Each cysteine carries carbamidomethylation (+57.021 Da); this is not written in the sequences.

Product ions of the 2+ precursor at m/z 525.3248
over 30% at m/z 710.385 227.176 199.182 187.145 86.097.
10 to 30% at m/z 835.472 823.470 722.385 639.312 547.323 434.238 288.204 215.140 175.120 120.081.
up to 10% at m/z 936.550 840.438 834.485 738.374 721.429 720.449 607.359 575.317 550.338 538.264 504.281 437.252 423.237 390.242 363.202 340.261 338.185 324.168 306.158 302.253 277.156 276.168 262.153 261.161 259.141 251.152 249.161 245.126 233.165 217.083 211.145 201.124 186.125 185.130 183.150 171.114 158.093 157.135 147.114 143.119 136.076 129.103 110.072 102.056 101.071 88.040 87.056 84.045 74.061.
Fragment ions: 86.097: immonium L/I | 199.182: a(2) | 227.176: b(2) | 710.385: y(6) | 823.470: y(7) | 547.323: y(5) | 175.120: y(1) | 434.238: y(4) | 136.076: immonium Y | 249.161: int. IY-CO | 277.156: int. IY | 74.061: immonium T | 936.550: y(8) | 340.261: b(3) | 390.242: int. LIY | 157.135: int. LA-CO | 262.153: y(2) | 363.202: y(3) | 158.093: y(1)-NH3 | 185.130: int. LA | 245.126: y(2)-NH3
Peptide call: LLIYLATSR (near certain)
Modifications: none
Formula: C49H84N12O13
Intensity explained: 54%
Cleavages seen: 8 of 8
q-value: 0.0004
Protein match: Immmunoglobulin lambda light chain variable region (IGL, A0A0A1E513)
Protein positions: 65-73
Organism: Equus caballus
Further peaks fit a co-eluting peptide: VSHLLGINVTDFTR (3+, m/z 524.62): 276.168: y(2) | 324.168: b(3) | 423.237: y(3) | 437.252: b(4) | 538.264: y(4) | 550.338: b(5) | 607.359: b(6) | 639.312: y(5) | 720.449: b(7) | 834.485: b(8)

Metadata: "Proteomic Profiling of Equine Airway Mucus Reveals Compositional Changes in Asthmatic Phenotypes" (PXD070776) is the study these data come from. The sample was taken from Equus caballus. Recorded for this sample: material: airway mucus from bronchoalveolar lavage fluid; extract: Alcian Blue precipitated mucus pellet, FASP tryptic digest. The digestion used trypsin. Precursors were fragmented using HCD; instrument: Q Exactive HF.